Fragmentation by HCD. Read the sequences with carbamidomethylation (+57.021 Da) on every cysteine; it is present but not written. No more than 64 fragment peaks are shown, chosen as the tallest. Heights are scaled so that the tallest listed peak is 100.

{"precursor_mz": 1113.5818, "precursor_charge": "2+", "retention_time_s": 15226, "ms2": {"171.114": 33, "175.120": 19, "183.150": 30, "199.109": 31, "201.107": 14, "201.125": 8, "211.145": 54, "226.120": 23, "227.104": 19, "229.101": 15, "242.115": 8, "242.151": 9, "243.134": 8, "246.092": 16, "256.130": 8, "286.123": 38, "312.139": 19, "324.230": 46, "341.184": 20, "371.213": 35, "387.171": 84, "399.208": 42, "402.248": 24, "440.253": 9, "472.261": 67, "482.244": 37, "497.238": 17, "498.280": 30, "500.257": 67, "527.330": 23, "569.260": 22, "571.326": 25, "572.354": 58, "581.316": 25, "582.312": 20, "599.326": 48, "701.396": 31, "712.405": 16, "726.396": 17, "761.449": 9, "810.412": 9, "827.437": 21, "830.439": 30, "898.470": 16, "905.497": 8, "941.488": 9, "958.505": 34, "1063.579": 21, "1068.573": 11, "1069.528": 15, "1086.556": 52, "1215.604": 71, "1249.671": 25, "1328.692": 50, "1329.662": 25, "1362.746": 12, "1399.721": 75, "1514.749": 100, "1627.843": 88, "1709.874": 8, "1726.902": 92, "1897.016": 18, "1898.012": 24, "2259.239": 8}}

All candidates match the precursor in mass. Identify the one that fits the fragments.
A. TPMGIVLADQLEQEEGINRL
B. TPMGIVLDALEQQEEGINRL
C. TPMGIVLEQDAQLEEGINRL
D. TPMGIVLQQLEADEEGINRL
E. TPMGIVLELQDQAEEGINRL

Candidate B, TPMGIVLDALEQQEEGINRL. In terms of matched b and y ions, the counts are 16 for A, 20 for B, 13 for C, 13 for D and 13 for E.

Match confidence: firm
Peak labels: a2 at 171.114, b2 at 199.109, internal-PM-CO at 201.107, internal-PM at 229.101, internal-LE at 243.134, internal-PMG at 286.123, b3-H2O at 312.139, b4 at 387.171, internal-PMGI at 399.208, y3 at 402.248, a5 at 472.261, b5-H2O at 482.244, internal-PMGIV at 498.280, b5 at 500.257, a6 at 571.326, y5 at 572.354, b6-H2O at 581.316, b6 at 599.326, y6 at 701.396, b7 at 712.405, b8 at 827.437, y7 at 830.439, b9 at 898.470, y8 at 958.505, y9-NH3 at 1069.528, y9 at 1086.556, y10 at 1215.604, y11 at 1328.692, y12 at 1399.721, y13 at 1514.749, y14 at 1627.843, y15-NH3 at 1709.874, y15 at 1726.902, y17 at 1897.016, y17 isotope at 1898.012